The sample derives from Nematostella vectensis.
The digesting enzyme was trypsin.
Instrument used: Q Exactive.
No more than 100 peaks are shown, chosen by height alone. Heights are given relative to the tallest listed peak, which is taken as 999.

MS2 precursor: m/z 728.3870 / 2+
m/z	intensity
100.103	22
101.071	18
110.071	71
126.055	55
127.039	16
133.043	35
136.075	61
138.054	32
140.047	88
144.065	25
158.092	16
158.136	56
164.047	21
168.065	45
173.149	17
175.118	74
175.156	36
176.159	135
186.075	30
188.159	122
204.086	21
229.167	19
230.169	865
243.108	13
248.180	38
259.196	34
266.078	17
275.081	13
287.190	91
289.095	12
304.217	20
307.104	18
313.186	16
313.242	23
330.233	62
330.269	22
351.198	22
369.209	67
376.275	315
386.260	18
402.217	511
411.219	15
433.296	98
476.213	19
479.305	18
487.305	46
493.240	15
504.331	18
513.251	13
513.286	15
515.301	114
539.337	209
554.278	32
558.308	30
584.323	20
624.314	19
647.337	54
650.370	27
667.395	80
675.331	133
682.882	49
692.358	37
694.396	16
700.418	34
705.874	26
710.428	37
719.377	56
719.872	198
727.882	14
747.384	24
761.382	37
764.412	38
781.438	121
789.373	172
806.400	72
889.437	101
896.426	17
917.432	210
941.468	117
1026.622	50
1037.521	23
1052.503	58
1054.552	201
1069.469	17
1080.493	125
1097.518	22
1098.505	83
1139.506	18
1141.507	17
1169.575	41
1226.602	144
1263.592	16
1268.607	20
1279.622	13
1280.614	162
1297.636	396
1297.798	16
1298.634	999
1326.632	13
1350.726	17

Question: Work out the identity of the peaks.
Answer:
101.071 immonium Q
133.043 immonium C(cam)
136.075 immonium Y
230.169 intact tag
259.196 a1
287.190 b1
376.275 y1
402.217 b2
487.305 a3
515.301 b3
539.337 y2
647.337 a4
650.370 y3-NH3
667.395 y3
675.331 b4
719.377 precursor-H2O^2
719.872 precursor-NH3^2
761.382 a5
764.412 y4-NH3
781.438 y4
789.373 b5
889.437 a6
917.432 b6
941.468 y5
1037.521 y6-NH3
1052.503 a7
1054.552 y6
1080.493 b7
1169.575 y7

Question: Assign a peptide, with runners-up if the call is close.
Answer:
1) [+229.1629]-GDLC[+57.0215]NQYK[+229.1629] (0.99)

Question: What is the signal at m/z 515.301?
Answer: m/z 515.301: b3, the first 3 residues (GDL), charge 1+.